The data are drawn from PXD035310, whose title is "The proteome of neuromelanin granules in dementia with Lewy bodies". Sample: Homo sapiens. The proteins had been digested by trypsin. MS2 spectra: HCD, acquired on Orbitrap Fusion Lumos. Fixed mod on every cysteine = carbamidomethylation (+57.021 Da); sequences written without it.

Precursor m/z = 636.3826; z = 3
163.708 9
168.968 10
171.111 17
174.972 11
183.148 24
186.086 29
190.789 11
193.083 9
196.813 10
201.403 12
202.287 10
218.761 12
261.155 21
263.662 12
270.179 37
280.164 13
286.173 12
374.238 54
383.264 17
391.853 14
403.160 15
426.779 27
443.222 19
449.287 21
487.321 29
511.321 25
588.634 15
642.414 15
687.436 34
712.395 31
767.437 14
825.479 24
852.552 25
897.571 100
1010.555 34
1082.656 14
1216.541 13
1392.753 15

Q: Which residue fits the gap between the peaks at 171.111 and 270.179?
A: With a residue mass of 99.068, valine (V) matches the gap of 99.068.

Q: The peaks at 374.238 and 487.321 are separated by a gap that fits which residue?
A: The gap is 113.083, which matches leucine or isoleucine (L/I), residue mass 113.084.

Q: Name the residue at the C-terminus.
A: Asparagine, symbol N.

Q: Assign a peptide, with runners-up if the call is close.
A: VAVLGASGGIGQPLSLLLKN
Certainty: 99%

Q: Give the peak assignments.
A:
mz,ion
171.111,b2
186.086,int. GQ
261.155,y2
270.179,b3
374.238,y3
383.264,b4
449.287,y8(2+)
487.321,y4
511.321,b6
687.436,y6
712.395,b9
825.479,b10
897.571,y8
1010.555,b12
1082.656,y10